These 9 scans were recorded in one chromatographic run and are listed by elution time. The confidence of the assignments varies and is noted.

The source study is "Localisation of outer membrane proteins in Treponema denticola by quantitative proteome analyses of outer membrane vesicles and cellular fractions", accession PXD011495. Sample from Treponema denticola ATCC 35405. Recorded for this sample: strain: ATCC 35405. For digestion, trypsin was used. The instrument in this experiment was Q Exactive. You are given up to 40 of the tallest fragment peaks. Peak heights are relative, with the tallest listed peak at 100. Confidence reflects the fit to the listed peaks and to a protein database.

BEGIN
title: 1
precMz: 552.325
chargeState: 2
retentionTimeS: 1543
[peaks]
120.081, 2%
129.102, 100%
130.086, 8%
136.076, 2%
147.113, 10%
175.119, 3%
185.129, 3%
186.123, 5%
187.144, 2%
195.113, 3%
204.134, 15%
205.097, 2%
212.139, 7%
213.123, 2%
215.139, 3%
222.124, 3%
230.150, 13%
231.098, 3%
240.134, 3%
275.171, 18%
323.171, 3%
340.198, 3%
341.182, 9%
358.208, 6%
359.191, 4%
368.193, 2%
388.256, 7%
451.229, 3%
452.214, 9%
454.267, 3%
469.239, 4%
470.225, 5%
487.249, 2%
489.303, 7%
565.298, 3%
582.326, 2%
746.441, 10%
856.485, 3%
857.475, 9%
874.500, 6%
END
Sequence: TKQGSITIAGK
ID confidence: firm
Other candidates: n/a
Annotation:
mz,ion
147.113,y1
204.134,y2
275.171,y3
388.256,y4
489.303,y5
746.441,y8
874.500,y9
230.150,b2
358.208,b3
129.102,y1-H2O
130.086,y1-NH3
186.123,y2-H2O
856.485,y9-H2O
857.475,y9-NH3
212.139,b2-H2O
213.123,b2-NH3
340.198,b3-H2O
341.182,b3-NH3
185.129,internal-IA
187.144,internal-IT-CO
215.139,internal-IT
359.191,internal-GSIT

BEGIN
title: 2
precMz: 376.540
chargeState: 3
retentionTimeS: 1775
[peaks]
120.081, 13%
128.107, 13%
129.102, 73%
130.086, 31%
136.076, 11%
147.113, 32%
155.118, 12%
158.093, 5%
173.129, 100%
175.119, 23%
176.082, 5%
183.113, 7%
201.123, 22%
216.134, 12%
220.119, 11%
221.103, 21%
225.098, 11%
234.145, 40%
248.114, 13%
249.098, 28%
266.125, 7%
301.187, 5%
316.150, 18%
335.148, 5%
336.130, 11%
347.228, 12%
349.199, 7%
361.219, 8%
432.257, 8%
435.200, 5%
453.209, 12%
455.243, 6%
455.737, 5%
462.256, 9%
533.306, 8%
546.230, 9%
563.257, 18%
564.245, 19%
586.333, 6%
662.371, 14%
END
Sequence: TVQHSLDISK
ID confidence: firm
Other candidates: n/a
Annotation:
mz,ion
147.113,y1
234.145,y2
347.228,y3
462.256,y4
662.371,y6
201.123,b2
129.102,y1-H2O
130.086,y1-NH3
216.134,y2-H2O
455.243,y8-H2O(2+)
455.737,y8-NH3(2+)
183.113,b2-H2O
173.129,a2
301.187,a3
225.098,internal-HS
266.125,internal-QH
316.150,internal-SLD
453.209,internal-HSLD

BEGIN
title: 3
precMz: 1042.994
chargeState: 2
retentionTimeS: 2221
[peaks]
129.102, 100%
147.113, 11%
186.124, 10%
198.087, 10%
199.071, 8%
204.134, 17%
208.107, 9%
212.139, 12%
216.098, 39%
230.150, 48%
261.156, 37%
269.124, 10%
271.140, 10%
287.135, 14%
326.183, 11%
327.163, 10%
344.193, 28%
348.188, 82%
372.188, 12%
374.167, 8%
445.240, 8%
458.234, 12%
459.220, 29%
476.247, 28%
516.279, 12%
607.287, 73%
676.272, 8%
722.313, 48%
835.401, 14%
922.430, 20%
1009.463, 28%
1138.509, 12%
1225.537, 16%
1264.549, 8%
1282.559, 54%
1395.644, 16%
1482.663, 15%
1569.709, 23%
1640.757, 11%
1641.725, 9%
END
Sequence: TKNTASSLGSESSLDMQSGGK
ID confidence: firm
Other candidates: n/a
Annotation:
mz,ion
147.113,y1
204.134,y2
261.156,y3
348.188,y4
476.247,y5
607.287,y6
722.313,y7
835.401,y8
922.430,y9
1009.463,y10
1138.509,y11
1225.537,y12
1282.559,y13
1395.644,y14
1482.663,y15
1569.709,y16
1640.757,y17
230.150,b2
344.193,b3
445.240,b4
516.279,b5
129.102,y1-H2O
186.124,y2-H2O
458.234,y5-H2O
459.220,y5-NH3
1264.549,y13-H2O
212.139,b2-H2O
326.183,b3-H2O
327.163,b3-NH3
198.087,internal-NT-H2O
216.098,internal-NT
269.124,internal-NTA-H2O
287.135,internal-NTA
374.167,internal-NTAS

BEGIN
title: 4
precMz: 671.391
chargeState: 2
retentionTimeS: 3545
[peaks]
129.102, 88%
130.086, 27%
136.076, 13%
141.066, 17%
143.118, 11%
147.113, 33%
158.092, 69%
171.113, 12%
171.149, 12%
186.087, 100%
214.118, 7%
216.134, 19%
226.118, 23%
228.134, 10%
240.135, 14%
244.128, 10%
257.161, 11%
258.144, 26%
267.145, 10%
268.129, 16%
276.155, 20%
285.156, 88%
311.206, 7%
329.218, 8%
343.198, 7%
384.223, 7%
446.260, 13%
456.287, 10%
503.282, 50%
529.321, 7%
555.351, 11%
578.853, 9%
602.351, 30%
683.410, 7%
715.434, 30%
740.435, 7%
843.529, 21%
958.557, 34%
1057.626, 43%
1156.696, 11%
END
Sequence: NAVVDKLVGGIEK
ID confidence: firm
Other candidates: n/a
Annotation:
mz,ion
147.113,y1
276.155,y2
446.260,y4
503.282,y5
602.351,y6
715.434,y7
843.529,y8
958.557,y9
1057.626,y10
529.321,y10(2+)
1156.696,y11
578.853,y11(2+)
186.087,b2
285.156,b3
384.223,b4
740.435,b7
129.102,y1-H2O
130.086,y1-NH3
258.144,y2-H2O
267.145,b3-H2O
268.129,b3-NH3
158.092,a2
257.161,a3
143.118,internal-AV-CO
171.113,internal-AV
214.118,internal-VGG
216.134,internal-DK-CO
228.134,internal-GGI
244.128,internal-DK
343.198,internal-VDK

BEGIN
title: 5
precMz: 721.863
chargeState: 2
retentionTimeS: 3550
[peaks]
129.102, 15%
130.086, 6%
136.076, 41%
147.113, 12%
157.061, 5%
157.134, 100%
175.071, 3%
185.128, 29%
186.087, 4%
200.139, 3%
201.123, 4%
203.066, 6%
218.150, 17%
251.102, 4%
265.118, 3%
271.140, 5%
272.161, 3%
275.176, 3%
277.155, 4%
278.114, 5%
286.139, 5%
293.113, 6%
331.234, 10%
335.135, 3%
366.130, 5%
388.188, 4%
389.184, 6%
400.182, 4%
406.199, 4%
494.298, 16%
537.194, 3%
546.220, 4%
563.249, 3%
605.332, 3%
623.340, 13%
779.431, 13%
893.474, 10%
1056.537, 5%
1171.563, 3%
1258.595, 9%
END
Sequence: AISDYNGVEYLAK
ID confidence: firm
Other candidates: n/a
Annotation:
mz,ion
147.113,y1
218.150,y2
331.234,y3
494.298,y4
623.340,y5
779.431,y7
893.474,y8
1056.537,y9
1171.563,y10
1258.595,y11
185.128,b2
272.161,b3
129.102,y1-H2O
130.086,y1-NH3
200.139,y2-H2O
201.123,y2-NH3
605.332,y5-H2O
157.134,a2
175.071,internal-SD-CO
203.066,internal-SD
265.118,internal-EY-CO
271.140,internal-NGV
277.155,internal-YL
278.114,internal-YN
286.139,internal-GVE
293.113,internal-EY
335.135,internal-YNG
366.130,internal-SDY
388.188,internal-EYL-H2O
400.182,internal-NGVE
406.199,internal-EYL
136.076,immonium Y

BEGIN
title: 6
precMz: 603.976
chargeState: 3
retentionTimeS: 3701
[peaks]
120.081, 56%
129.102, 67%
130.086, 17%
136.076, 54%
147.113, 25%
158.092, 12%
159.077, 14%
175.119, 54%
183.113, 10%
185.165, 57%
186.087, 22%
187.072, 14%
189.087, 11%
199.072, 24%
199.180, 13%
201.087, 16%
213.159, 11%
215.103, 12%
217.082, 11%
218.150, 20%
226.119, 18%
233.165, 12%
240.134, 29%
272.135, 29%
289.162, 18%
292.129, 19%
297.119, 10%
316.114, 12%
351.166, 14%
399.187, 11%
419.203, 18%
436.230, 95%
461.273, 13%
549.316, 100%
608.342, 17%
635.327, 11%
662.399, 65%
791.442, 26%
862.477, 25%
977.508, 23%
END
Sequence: EKYQGQVDAELLFNR
ID confidence: firm
Other candidates: n/a
Annotation:
mz,ion
175.119,y1
289.162,y2
436.230,y3
549.316,y4
662.399,y5
791.442,y6
862.477,y7
977.508,y8
158.092,y1-NH3
272.135,y2-NH3
419.203,y3-NH3
240.134,b2-H2O
159.077,internal-DA-CO
186.087,internal-QG
187.072,internal-DA
201.087,internal-AE
215.103,internal-VD
292.129,internal-YQ
316.114,internal-DAE
120.081,immonium F
136.076,immonium Y

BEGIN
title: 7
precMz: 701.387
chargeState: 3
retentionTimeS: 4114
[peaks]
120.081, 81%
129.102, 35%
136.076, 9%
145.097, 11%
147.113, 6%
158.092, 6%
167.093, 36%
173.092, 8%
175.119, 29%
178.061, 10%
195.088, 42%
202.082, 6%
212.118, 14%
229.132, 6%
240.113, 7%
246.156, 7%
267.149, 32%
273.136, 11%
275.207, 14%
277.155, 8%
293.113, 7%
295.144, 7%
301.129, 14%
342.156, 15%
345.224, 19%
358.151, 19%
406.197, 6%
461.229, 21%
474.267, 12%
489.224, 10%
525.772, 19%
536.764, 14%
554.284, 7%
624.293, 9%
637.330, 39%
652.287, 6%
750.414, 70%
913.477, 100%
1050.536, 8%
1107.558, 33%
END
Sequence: ATNSAESVSIRDALIDAIKK
ID confidence: tentative
Other candidates: n/a
Annotation:
mz,ion
147.113,y1
275.207,y2
173.092,b2
129.102,y1-H2O
145.097,a2

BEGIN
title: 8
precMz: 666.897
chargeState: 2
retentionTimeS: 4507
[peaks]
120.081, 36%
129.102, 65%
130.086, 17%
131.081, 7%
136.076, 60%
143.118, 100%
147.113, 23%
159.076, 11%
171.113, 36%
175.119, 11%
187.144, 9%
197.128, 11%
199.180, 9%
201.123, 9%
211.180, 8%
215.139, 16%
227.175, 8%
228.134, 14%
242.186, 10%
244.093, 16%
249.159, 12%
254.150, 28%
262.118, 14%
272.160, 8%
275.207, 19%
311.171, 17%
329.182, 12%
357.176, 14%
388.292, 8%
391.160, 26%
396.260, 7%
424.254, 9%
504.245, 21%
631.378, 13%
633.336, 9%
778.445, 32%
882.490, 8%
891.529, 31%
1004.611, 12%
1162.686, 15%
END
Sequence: GIGTLLFNELKK
ID confidence: firm
Other candidates: n/a
Annotation:
mz,ion
147.113,y1
275.207,y2
388.292,y3
631.378,y5
778.445,y6
891.529,y7
1004.611,y8
1162.686,y10
171.113,b2
228.134,b3
329.182,b4
129.102,y1-H2O
130.086,y1-NH3
311.171,b4-H2O
424.254,b5-H2O
143.118,a2
131.081,internal-GT-CO
159.076,internal-GT
187.144,internal-TL-CO
197.128,internal-TL-H2O
199.180,internal-LL-CO
215.139,internal-TL
227.175,internal-LL
242.186,internal-LK
244.093,internal-NE
254.150,internal-IGT-H2O
262.118,internal-FN
272.160,internal-IGT
357.176,internal-NEL
391.160,internal-FNE
504.245,internal-LFNE
120.081,immonium F

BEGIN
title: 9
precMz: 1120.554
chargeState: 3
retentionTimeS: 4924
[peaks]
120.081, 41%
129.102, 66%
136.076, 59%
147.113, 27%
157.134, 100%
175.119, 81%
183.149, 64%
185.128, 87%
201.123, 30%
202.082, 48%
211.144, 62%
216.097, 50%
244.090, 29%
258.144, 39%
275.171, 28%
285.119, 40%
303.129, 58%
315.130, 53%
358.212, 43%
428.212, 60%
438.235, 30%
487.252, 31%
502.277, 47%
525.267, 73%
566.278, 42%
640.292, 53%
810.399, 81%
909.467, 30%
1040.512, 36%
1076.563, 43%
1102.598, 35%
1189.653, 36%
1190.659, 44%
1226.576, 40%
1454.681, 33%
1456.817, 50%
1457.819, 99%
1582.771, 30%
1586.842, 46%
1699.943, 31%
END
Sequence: ALSNTPLFAGWDEVYLKDIADMVGIDSYQK
ID confidence: good
Other candidates: n/a
Annotation:
mz,ion
147.113,y1
275.171,y2
438.235,y3
525.267,y4
640.292,y5
810.399,y7
909.467,y8
1040.512,y9
1226.576,y11
1454.681,y13
1582.771,y14
185.128,b2
487.252,b5
129.102,y1-H2O
258.144,y2-NH3
157.134,a2
183.149,internal-PL-CO
201.123,internal-LS
202.082,internal-SN
211.144,internal-PL
216.097,internal-NT
285.119,internal-SNT-H2O
303.129,internal-SNT
358.212,internal-PLF
120.081,immonium F
136.076,immonium Y